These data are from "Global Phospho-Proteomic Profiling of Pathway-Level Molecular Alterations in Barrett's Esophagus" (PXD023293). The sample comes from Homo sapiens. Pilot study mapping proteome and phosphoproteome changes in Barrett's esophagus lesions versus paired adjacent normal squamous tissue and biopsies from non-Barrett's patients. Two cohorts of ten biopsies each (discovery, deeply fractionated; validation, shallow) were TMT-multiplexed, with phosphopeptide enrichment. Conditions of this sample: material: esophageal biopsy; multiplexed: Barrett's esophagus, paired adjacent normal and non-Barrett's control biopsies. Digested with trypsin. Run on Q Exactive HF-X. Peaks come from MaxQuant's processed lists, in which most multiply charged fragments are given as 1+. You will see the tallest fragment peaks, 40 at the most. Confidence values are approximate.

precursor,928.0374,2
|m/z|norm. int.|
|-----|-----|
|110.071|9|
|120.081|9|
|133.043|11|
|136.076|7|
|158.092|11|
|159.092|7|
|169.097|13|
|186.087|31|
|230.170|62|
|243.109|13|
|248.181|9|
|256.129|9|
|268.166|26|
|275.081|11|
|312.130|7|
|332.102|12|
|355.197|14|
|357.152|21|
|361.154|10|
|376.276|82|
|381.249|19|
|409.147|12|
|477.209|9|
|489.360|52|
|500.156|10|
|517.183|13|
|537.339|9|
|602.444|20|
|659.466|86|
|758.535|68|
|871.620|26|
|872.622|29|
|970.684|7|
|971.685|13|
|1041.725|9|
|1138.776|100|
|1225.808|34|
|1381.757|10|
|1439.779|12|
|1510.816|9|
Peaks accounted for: [(376.28, "y1 +K(+229.16)"), (489.36, "y2 +L"), (602.44, "y3 +L"), (659.47, "y4 +G"), (758.54, "y5 +V"), (871.62, "y6 +I"), (970.68, "y7 +V"), (1041.73, "y8 +A"), (1138.78, "y9 +P"), (1225.81, "y10 +S"), (186.09, "b2 +NA"), (243.11, "b3 +G"), (357.15, "b4 +N"), (517.18, "b5 +C(+57.02)"), (500.16, "b5-NH3"), (158.09, "a2"), (169.10, "internal PA"), (256.13, "internal SPA"), (268.17, "internal PAV"), (275.08, "internal NC(+57.02)"), (332.10, "internal GNC(+57.02)"), (355.20, "internal SPAV"), (361.15, "internal C(+57.02)LS"), (381.25, "internal PAVI"), (537.34, "internal PAVIVG"), (133.04, "imm C(cam)"), (230.17, "whole tag"), (872.62, "y6 13C")]
First choice: NAGNC(+57.02)LSPAVIVGLLK(+229.16) (0.99)
Calculated mass: 1854.0600 Da
Matched intensity: 88%
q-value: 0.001
Species: Homo sapiens
Measured neutral mass: 1854.060 Da